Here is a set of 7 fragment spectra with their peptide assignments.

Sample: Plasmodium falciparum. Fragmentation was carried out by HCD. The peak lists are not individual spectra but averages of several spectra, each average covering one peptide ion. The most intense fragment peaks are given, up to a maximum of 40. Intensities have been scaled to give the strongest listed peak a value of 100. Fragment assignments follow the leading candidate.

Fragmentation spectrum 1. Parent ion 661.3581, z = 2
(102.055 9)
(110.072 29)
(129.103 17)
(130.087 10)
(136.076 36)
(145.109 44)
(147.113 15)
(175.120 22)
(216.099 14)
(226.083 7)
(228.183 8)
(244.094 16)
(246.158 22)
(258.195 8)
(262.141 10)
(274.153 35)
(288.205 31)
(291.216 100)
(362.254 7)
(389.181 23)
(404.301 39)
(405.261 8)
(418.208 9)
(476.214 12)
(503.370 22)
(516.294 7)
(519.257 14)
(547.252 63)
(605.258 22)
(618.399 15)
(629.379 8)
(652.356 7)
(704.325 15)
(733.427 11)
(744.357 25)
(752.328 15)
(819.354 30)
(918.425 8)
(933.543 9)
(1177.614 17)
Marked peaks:
- 291.216: y1
- 404.301: y2
- 503.370: y3
- 618.399: y4
- 733.427: y5
- 933.543: y7
- 274.153: b1
- 389.181: b2
- 476.214: b3
- 704.325: b5
- 819.354: b6
- 918.425: b7
- 246.158: a1
- 652.356: precursor-18(2+)
- 102.055: E immonium
- 145.109: intact tag
ID: [iTRAQ4plex]-EDSLDDVLK[iTRAQ4plex]
Match confidence: 99%
Modifications: an iTRAQ 4-plex tag on the N-terminus and an iTRAQ 4-plex tag on K9

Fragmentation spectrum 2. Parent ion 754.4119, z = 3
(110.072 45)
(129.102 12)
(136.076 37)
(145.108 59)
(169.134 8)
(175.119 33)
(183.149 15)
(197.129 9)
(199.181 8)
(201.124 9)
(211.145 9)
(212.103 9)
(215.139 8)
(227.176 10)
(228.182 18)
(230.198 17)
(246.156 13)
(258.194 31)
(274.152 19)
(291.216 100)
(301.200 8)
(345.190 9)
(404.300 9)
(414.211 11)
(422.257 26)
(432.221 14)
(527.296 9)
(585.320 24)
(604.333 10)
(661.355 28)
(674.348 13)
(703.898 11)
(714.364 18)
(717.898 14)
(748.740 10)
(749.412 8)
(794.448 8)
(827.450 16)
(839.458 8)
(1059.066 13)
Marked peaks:
- 291.216: y1
- 422.257: y2
- 585.320: y3
- 714.364: y4
- 827.450: y5
- 794.448: y10(2+)
- 274.152: b1
- 345.190: b2
- 432.221: b3
- 674.348: b5
- 604.333: b8(2+)
- 661.355: b9(2+)
- 717.898: b10(2+)
- 527.296: b4-18
- 246.156: a1
- 748.740: precursor-17(3+)
- 199.181: int LL-28
- 201.124: int SL
- 227.176: int LL
- 136.076: Y immonium
- 145.108: intact tag
ID: [iTRAQ4plex]-EASLEFK[iTRAQ4plex]NNLLEYMK[iTRAQ4plex]
Match confidence: 99%
Modifications: an iTRAQ 4-plex tag on the N-terminus, an iTRAQ 4-plex tag on K7 and an iTRAQ 4-plex tag on K15

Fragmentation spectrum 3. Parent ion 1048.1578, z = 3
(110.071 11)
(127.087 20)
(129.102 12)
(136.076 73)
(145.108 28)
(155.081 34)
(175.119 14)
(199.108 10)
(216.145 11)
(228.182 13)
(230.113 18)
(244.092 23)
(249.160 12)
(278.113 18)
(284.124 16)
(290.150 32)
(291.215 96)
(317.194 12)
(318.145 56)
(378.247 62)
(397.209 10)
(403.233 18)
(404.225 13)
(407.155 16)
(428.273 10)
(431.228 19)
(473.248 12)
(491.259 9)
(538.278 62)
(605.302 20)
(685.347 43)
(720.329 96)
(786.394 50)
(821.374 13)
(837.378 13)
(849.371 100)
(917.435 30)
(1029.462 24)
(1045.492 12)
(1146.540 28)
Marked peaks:
- 291.215: y1
- 378.247: y2
- 538.278: y3
- 685.347: y4
- 786.394: y5
- 917.435: y6
- 1045.492: y7
- 1146.540: y8
- 216.145: b1
- 317.194: b2
- 404.225: b3
- 491.259: b4
- 605.302: b5
- 720.329: b6
- 849.371: b7
- 473.248: b4-18
- 1029.462: b9-18
- 821.374: a7
- 127.087: int PG-28
- 155.081: int PG
- 199.108: int PT
- 230.113: int TQ
- 244.092: int NE
- 278.113: int YN
- 318.145: int PGY
- 407.155: int YNE
- 431.228: int PGYL
- 136.076: Y immonium
- 145.108: intact tag
ID: [iTRAQ4plex]-ATSSNDEPTPGYLYNEITQMTFC[Carbamidomethyl]SK[iTRAQ4plex]
Match confidence: 99%
Modifications: an iTRAQ 4-plex tag on the N-terminus, carbamidomethylation on C23 and an iTRAQ 4-plex tag on K25

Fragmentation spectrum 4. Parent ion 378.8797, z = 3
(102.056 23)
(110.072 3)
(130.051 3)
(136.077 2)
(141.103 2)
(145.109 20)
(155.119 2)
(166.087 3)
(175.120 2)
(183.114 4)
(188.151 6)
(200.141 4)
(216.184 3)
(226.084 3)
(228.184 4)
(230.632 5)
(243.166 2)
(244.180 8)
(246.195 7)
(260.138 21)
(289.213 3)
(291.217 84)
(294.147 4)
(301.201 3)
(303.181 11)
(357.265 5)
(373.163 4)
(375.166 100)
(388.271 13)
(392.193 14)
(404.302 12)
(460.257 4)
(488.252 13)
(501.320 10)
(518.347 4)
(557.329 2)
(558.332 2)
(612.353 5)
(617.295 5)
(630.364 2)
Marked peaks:
- 291.217: y1
- 404.302: y2
- 518.347: y3
- 260.138: b1
- 375.166: b2
- 488.252: b3
- 617.295: b4
- 501.320: y3-17
- 630.364: y4-17
- 460.257: a3
- 102.056: E immonium
- 145.109: intact tag
ID: [iTRAQ4plex]-DDIENLK[iTRAQ4plex]
Match confidence: 99%
Modifications: an iTRAQ 4-plex tag on the N-terminus and an iTRAQ 4-plex tag on K7

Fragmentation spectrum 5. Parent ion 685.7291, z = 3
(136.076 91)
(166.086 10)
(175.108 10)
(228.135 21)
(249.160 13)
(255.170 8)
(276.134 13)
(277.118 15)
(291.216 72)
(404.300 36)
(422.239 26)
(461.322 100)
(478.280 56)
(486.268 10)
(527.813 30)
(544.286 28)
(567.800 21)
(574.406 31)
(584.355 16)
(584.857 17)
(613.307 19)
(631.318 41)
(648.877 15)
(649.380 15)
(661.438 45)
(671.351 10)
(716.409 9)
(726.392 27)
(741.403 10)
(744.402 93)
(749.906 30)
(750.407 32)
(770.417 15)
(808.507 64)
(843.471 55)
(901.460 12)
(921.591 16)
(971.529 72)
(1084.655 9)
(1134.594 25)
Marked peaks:
- 291.216: y1
- 404.300: y2
- 461.322: y3
- 574.406: y4
- 661.438: y5
- 808.507: y6
- 921.591: y7
- 1084.655: y8
- 544.286: b4
- 631.318: b5
- 744.402: b6
- 843.471: b7
- 971.529: b8
- 1134.594: b9
- 613.307: b5-18
- 726.392: b6-18
- 716.409: a6
- 228.135: int LN
- 136.076: Y immonium
ID: [iTRAQ4plex]-GLNDSLVQYIFSIGLK[iTRAQ4plex]
Match confidence: 99%
Modifications: an iTRAQ 4-plex tag on the N-terminus and an iTRAQ 4-plex tag on K16

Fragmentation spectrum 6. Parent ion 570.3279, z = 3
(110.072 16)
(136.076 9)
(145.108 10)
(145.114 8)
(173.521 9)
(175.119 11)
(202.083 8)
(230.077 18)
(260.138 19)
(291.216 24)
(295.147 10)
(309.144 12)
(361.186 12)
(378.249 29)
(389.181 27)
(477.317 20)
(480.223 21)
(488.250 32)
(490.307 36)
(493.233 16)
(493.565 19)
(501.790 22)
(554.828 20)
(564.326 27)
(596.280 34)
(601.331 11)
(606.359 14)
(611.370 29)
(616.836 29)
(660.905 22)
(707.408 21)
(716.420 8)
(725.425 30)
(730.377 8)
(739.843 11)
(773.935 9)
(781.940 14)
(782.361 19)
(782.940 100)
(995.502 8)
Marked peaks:
- 291.216: y1
- 378.249: y2
- 477.317: y3
- 606.359: y4
- 707.408: y5
- 490.307: y6(2+)
- 554.828: y7(2+)
- 611.370: y8(2+)
- 660.905: y9(2+)
- 725.425: y10(2+)
- 260.138: b1
- 389.181: b2
- 488.250: b3
- 601.331: b4
- 730.377: b5
- 501.790: b6(2+)
- 616.836: b8(2+)
- 716.420: y10-18(2+)
- 361.186: a2
- 564.326: precursor-18(3+)
- 145.108: intact tag
ID: [iTRAQ4plex]-DEVIEK[iTRAQ4plex]TEVSK[iTRAQ4plex]
Match confidence: 99%
Modifications: an iTRAQ 4-plex tag on the N-terminus, an iTRAQ 4-plex tag on K6 and an iTRAQ 4-plex tag on K11

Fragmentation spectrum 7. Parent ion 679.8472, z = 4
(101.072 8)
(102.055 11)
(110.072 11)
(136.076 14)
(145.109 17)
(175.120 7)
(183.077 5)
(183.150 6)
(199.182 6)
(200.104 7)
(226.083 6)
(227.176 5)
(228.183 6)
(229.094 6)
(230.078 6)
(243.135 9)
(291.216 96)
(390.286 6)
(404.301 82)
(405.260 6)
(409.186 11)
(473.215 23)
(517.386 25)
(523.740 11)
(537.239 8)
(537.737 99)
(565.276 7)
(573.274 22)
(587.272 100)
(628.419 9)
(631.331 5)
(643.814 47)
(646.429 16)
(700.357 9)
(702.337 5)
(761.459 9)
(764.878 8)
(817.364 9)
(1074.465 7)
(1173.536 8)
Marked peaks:
- 291.216: y1
- 404.301: y2
- 517.386: y3
- 646.429: y4
- 761.459: y5
- 565.276: b3
- 702.337: b4
- 817.364: b5
- 409.186: b5(2+)
- 473.215: b6(2+)
- 1074.465: b7
- 537.737: b7(2+)
- 1173.536: b8
- 587.272: b8(2+)
- 643.814: b9(2+)
- 700.357: b10(2+)
- 764.878: b11(2+)
- 628.419: y4-18
- 199.182: int LL-28
- 200.104: int AQ
- 227.176: int LL
- 229.094: int NN
- 230.078: int ND
- 243.135: int LE
- 101.072: Q immonium
- 102.055: E immonium
- 110.072: H immonium
- 136.076: Y immonium
- 145.109: intact tag
ID: [iTRAQ4plex]-EQYHDQEVLLEAQNNDEILK[iTRAQ4plex]
Match confidence: 99%
Modifications: an iTRAQ 4-plex tag on the N-terminus and an iTRAQ 4-plex tag on K20